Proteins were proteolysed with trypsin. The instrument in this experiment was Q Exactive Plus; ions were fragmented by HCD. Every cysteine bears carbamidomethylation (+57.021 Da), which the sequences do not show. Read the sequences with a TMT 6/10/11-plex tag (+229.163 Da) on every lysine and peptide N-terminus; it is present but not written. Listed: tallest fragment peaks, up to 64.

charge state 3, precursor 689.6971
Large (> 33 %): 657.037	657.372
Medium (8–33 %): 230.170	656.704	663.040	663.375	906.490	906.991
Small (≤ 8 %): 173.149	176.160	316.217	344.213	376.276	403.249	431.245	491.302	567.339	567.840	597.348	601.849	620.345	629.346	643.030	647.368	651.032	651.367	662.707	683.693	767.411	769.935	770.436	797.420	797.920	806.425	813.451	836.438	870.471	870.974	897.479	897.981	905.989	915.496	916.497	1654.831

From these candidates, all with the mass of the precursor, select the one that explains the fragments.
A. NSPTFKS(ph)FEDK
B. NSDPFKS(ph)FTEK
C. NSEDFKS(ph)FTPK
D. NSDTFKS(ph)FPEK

NSPTFKS(ph)FEDK, option A.

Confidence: high, 99%
Peaks accounted for: y1+ 376.276, y2+ 491.302, y3+ 620.345, y4+ 767.411, b1+ 344.213, b2+ 431.245, b4+ 629.346, b6++ 567.339, y5-H3PO4+ 836.438, y6-H3PO4++ 597.348, y9-H3PO4++ 769.935, y10-H3PO4++ 813.451, b7-H3PO4++ 601.849, b10-H3PO4++ 797.420, a1+ 316.217, a2+ 403.249, precursor-H3PO4+++ 657.037, precursor-H2O+++ 683.693, tag ion 230.170, b6++ 13C 567.840, precursor-H3PO4+++ 13C 657.372, y9-H3PO4++ 13C 770.436, b10-H3PO4++ 13C 797.920